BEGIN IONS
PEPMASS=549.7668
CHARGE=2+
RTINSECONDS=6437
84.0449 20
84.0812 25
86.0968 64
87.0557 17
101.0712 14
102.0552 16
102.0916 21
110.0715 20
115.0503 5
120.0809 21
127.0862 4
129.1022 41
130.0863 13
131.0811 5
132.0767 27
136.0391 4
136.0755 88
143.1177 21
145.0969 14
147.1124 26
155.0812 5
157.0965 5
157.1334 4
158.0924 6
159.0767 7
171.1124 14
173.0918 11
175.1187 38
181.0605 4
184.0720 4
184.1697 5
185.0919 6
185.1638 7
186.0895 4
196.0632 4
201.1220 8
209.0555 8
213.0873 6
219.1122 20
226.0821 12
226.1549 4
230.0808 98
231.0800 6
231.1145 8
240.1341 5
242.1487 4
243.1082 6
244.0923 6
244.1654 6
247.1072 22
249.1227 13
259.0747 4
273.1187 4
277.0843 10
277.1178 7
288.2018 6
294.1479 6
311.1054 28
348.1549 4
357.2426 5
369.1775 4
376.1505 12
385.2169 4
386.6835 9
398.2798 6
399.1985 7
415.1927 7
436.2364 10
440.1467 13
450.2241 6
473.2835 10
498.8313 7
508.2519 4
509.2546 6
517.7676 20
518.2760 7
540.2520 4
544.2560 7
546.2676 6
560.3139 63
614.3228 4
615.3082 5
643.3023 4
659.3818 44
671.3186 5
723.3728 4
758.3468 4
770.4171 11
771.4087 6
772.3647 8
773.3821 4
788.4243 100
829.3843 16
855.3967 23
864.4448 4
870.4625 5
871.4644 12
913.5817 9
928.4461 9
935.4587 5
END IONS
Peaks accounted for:
84.0449: E-H2O immonium
86.0968: L/I immonium
87.0557: N immonium
102.0552: E immonium
136.0755: Y immonium
158.0924: y_1-NH3
175.1187: y_1
247.1072: b_2-CH4SO
273.1187: int(SAN)
288.2018: y_2
311.1054: b_2
376.1505: b_3-CH4SO
385.2169: y_3-NH3
440.1467: b_3
473.2835: y_4
517.7676: prec-CH4SO(2+)
560.3139: y_5
659.3818: y_6
770.4171: y_7-H2O
788.4243: y_7
871.4644: y_8-CH4SO
935.4587: y_8
Proposed peptides:
#1 YM[Oxidation]EVSANLR	near certain
Chemical formula: C46H75N13O16S
Mass error: +1.4 ppm
Cleavages seen: 7 of 8
From protein: Splicesome-associated factor 61 (sf3a3, Q6DRK2)

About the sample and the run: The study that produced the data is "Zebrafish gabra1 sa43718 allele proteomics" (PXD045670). Sample source (organism): Danio rerio. Experimental condition: material: whole brain homogenate. The digestion used trypsin. Instrument used: Q Exactive.